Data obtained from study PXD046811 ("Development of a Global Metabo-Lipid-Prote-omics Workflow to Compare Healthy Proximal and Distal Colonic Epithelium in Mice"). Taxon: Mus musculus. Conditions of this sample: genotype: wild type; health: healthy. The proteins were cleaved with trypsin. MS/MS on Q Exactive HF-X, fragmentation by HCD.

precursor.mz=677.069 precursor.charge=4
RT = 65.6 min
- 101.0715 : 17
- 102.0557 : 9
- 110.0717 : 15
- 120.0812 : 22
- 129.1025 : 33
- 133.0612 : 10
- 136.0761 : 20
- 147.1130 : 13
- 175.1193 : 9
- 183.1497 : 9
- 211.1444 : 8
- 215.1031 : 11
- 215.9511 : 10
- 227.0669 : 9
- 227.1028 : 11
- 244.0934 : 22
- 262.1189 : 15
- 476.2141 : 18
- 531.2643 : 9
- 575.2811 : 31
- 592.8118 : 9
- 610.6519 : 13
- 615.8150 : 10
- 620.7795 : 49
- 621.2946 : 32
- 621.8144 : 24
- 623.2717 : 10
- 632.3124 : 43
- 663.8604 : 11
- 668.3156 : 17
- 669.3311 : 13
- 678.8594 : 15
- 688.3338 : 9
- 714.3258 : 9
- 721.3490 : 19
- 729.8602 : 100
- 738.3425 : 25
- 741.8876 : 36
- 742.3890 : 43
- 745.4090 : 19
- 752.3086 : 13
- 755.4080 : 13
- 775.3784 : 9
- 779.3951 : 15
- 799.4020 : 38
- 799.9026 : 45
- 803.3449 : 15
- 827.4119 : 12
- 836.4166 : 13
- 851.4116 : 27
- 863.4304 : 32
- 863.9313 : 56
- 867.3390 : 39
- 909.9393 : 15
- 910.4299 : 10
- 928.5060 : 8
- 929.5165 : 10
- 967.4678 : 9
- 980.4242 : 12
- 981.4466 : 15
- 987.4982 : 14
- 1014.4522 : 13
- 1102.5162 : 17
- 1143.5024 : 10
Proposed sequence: LRQLEDERNSLQDQLDEEM[+15.9949]EAK
Match probability: 0.90
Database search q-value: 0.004
Protein: Myosin-11 (Myh11, O08638)
Location: 1338-1359
Neutral mass: 2704.247 Da
Order taken from the database: L1-D6, E7-Q12, E18-A21
Peaks accounted for: 147.1130: y1 +K; 623.2717: y5; 752.3086: y6 +E; 867.3390: y7 +D; 980.4242: y8 +L; 755.4080: b6; 741.8876: b12++; 799.4020: b13++ +D; 863.4304: b14++ +Q; 129.1025: y1-H2O; 476.2141: y4-H2O; 803.3449: y7-CH4SO; 101.0715: Q immonium; 102.0557: E immonium; 742.3890: b12++ M+1; 799.9026: b13++ M+1; 863.9313: b14++ M+1